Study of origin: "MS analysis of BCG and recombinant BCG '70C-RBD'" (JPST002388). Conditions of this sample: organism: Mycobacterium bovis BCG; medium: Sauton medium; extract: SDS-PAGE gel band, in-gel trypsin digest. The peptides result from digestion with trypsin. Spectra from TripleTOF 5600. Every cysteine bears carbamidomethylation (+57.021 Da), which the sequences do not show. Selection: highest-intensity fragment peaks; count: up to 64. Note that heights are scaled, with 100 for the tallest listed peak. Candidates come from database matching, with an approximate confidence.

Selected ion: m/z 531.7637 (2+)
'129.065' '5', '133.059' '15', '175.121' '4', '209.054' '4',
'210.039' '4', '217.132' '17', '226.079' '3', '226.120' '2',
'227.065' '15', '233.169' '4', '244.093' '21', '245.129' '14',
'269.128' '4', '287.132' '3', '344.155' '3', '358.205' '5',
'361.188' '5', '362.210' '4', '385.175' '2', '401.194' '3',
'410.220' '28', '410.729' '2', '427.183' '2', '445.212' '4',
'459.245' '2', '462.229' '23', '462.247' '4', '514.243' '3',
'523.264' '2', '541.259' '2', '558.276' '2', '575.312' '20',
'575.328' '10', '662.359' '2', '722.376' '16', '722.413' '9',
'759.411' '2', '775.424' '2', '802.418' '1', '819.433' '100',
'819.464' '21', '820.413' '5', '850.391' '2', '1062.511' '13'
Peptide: DQPFITGER 0.99
Chemical formula: C46H71N13O16; Precursor mass error: -1.2 ppm; Backbone bonds with an ion: 5 of 8; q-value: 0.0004; Precursor neutral mass: 1061.513 Da
Marked peaks: 175.121 is y(1), 462.229 is y(4), 575.312 is y(5), 722.376 is y(6), 819.433 is y(7), 410.220 is y(7)++, 244.093 is b(2), 287.132 is y(2)-NH3, 344.155 is y(3)-NH3, 802.418 is y(7)-NH3, 226.079 is b(2)-H2O, 227.065 is b(2)-NH3, 1062.511 is prec, 217.132 is internal PF-CO, 226.120 is internal QP, 245.129 is internal PF